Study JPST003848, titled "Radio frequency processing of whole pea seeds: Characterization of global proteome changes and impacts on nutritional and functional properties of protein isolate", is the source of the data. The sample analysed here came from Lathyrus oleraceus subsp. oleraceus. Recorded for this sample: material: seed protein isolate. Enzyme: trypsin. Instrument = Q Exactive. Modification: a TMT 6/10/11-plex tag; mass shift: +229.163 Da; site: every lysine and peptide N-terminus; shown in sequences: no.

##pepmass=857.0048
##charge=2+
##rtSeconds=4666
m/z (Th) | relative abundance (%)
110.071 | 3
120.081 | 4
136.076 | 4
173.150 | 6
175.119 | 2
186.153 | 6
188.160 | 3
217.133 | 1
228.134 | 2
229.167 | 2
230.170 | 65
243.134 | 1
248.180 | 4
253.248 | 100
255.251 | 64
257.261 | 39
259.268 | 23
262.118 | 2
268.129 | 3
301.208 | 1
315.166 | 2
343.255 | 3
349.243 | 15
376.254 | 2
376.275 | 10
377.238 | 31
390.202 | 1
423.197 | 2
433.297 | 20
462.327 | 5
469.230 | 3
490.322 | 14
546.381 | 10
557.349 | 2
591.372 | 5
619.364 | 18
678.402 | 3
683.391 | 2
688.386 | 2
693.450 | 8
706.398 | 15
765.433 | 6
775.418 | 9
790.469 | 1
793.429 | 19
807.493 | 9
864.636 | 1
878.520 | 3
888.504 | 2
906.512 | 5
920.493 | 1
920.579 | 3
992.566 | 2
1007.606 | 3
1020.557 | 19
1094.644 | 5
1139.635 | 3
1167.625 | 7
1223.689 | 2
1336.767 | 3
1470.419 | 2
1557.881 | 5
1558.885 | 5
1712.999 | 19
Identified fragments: 376.275: y1; 433.297: y2; 546.381: y3; 693.450: y4; 807.493: y5; 920.579: y6; 1007.606: y7; 1094.644: y8; 1223.689: y9; 1336.767: y10; 377.238: b1; 490.322: b2; 619.364: b3; 706.398: b4; 793.429: b5; 906.512: b6; 1020.557: b7; 1167.625: b8; 790.469: y5-NH3; 688.386: b4-H2O; 775.418: b5-H2O; 888.504: b6-H2O; 349.243: a1; 462.327: a2; 591.372: a3; 678.402: a4; 765.433: a5; 878.520: a6; 992.566: a7; 1139.635: a8; 1712.999: p; 315.166: int. SIN; 120.081: imm F; 230.170: whole tag
Matches:
1. FLESSINFLGK - 0.99
Modified residues: only the fixed ones | Formula: C75[13C]8H131N15[15N]2O21 | Theoretical neutral mass: 1711.9915 Da | Mass error: +2.1 ppm | Share of listed intensity explained: 54% | Bonds covered: 10 of 10 | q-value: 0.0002 | Precursor neutral mass: 1711.995 Da | Order not shown by the fragments: none